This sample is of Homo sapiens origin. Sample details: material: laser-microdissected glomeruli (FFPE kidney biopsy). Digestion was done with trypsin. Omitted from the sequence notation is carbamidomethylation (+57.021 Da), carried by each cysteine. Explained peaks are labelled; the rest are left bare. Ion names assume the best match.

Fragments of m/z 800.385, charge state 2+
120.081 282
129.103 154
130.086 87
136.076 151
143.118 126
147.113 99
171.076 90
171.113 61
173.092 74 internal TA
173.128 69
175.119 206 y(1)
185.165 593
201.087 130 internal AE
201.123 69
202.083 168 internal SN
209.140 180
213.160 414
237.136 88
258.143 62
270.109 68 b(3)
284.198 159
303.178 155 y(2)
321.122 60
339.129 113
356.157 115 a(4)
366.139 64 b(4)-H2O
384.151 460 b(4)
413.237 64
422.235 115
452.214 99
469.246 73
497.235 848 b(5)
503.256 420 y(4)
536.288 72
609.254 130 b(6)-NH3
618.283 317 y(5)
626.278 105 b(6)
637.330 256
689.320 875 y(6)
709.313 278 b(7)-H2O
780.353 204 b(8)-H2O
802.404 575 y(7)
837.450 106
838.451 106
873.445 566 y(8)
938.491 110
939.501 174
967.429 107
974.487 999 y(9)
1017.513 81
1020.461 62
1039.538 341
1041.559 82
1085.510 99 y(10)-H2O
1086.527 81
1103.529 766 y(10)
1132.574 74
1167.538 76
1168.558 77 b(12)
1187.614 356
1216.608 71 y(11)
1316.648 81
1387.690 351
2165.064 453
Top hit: (-17.03)-QASNLETAIADAEQR, 99%
Modified residues: cyclisation to pyroglutamate on the N-terminus
Theoretical neutral mass: 1598.7536 Da
Intensity explained: 56%
Cleavages seen: 12 of 14
Protein: Keratin, type II cytoskeletal 71 (KRT71, Q3SY84)
Residues: 368-382
Taxon: Homo sapiens
Measured neutral mass: 1598.755 Da
Residues whose order the peaks leave open: Q1-S3
Probably mixed in: LVAEFTTSLTNFQK, 2+, precursor 799.92. Ions: 147.11 (y(1)) | 213.16 (b(2)) | 284.20 (b(3)) | 413.24 (b(4)) | 637.33 (y(5)) | 837.45 (y(7)) | 938.49 (y(8)) | 1039.54 (y(9))